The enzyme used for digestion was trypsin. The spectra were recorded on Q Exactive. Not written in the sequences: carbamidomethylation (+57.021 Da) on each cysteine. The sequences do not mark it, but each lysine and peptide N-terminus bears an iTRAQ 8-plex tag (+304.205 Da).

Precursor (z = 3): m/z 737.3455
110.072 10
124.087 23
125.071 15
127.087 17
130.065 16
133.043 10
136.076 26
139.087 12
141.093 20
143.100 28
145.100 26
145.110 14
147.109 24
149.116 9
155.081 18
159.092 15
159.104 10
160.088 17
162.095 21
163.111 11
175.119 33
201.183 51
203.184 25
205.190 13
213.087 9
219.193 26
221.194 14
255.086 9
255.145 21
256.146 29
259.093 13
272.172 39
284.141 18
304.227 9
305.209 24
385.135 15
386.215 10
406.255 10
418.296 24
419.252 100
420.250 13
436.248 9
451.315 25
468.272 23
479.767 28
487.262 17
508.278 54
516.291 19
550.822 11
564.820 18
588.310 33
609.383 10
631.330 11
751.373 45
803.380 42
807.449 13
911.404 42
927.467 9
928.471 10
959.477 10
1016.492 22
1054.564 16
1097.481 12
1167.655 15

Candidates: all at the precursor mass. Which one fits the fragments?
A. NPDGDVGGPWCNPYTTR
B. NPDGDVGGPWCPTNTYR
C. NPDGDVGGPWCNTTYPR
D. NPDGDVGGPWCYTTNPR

D, namely NPDGDVGGPWCYTTNPR. Matched b and y ions stand at 9 for A, 9 for B, 10 for C and 13 for D.

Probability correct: 0.99
Peaks accounted for:
| m/z | ion |
|---|---|
| 419.252 | b1 |
| 751.373 | y6 |
| 911.404 | y7 |
| 803.380 | b5 |
| 272.172 | y2 |
| 588.310 | y5 |
| 175.119 | y1 |
| 136.076 | imm Y |
| 1016.492 | b8 |
| 255.145 | y2-NH3 |
| 487.262 | y4 |
| 385.135 | internal-PDGD |
| 159.092 | imm W |
| 1097.481 | y8 |
| 631.330 | b3 |
| 386.215 | y3 |
| 959.477 | b7 |
| 133.043 | imm C(cam) |